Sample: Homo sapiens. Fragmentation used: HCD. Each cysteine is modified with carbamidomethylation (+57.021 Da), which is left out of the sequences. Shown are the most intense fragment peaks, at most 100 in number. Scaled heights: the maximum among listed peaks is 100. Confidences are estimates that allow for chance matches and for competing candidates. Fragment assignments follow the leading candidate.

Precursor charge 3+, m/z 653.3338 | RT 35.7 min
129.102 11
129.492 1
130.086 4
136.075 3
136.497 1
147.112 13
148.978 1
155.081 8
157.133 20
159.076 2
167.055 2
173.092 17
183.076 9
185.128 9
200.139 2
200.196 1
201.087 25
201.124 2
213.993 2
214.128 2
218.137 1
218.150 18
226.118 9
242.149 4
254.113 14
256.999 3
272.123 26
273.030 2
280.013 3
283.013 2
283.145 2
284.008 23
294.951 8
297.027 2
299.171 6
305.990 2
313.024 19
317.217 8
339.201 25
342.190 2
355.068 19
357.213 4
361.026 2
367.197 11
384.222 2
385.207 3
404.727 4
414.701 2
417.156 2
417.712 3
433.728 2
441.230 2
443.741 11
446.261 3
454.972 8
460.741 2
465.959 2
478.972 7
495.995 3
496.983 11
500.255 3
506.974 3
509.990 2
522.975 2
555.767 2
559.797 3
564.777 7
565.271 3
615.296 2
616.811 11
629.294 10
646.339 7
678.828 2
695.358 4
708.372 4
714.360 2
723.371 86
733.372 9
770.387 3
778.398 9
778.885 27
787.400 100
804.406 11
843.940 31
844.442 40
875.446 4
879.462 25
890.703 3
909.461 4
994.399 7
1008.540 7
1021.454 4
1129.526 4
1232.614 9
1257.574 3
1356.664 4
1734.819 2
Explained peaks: 129.102: y1-H2O | 130.086: y1-NH3 | 136.075: imm Y | 147.112: y1 | 157.133: int AI-CO | 159.076: int AS | 173.092: a2 | 183.076: b2-H2O | 185.128: int AI | 200.139: y2-H2O | 201.087: b2 | 201.124: y2-NH3 | 214.128: int GR | 218.150: y2 | 242.149: int IQ | 254.113: b3-H2O | 272.123: b3 | 299.171: int IQG | 317.217: y3 | 342.190: int QGR | 357.213: a4 | 384.222: int AAIQ | 385.207: b4 | 446.261: y4 | 616.811: y12(2+) | 646.339: y6 | 708.372: b7-H2O | 714.360: y14-H2O(2+) | 723.371: y14(2+) | 733.372: y7 | 778.398: y15-H2O(2+) | 778.885: y15-NH3(2+) | 787.400: y15(2+) | 804.406: y8 | 843.940: y16(2+) | 844.442: y16(2+) iso1 | 875.446: y9 | 879.462: y17(2+) | 1232.614: y12
Sequence: Q[+0.9840]AAIQGRPPYAASAEEVAK
Reliability: 99%
Theoretical neutral mass: 1956.9905 Da; Error: -5.6 ppm; Explained intensity: 66%; Backbone bonds with an ion: 13 of 18; Taxon: Homo sapiens; Measured neutral mass: 1956.980 Da; Order taken from the database: Q1-A2, G6-R7, P8-Y10, A14-E15